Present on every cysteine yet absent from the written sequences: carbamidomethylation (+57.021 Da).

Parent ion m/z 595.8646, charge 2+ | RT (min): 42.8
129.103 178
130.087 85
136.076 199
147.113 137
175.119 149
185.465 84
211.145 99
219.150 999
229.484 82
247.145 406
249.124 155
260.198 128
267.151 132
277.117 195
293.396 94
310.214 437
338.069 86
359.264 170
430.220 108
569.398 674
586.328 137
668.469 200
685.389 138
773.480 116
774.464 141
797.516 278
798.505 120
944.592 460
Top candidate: VFFEVPLVIK (confidence 0.99)
Elemental formula: C61H95N11O13 | Theoretical neutral mass: 1189.7111 Da | Error: +3.0 ppm | Bonds covered: 7 of 9
Ion assignments:
129.103 178 y1-H2O
130.087 85 y1-NH3
136.076 199 unknown
147.113 137 y1
175.119 149 unknown
185.465 84 unknown
211.145 99 internal PL
219.150 999 a2
229.484 82 unknown
247.145 406 b2
249.124 155 internal FE-CO
260.198 128 y2
267.151 132 unknown
277.117 195 internal FE
293.396 94 unknown
310.214 437 internal VPL
338.069 86 unknown
359.264 170 y3
430.220 108 unknown
569.398 674 y5
586.328 137 unknown
668.469 200 y6
685.389 138 unknown
773.480 116 unknown
774.464 141 unknown
797.516 278 y7
798.505 120 unknown
944.592 460 y8

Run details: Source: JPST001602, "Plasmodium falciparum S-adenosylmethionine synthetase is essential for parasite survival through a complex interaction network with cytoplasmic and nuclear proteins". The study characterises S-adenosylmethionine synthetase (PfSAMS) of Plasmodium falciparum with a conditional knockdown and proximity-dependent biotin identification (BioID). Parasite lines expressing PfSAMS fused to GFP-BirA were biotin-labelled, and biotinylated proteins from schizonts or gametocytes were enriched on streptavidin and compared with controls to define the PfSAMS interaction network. Enzyme used for proteolysis: trypsin. Fragmentation method: HCD.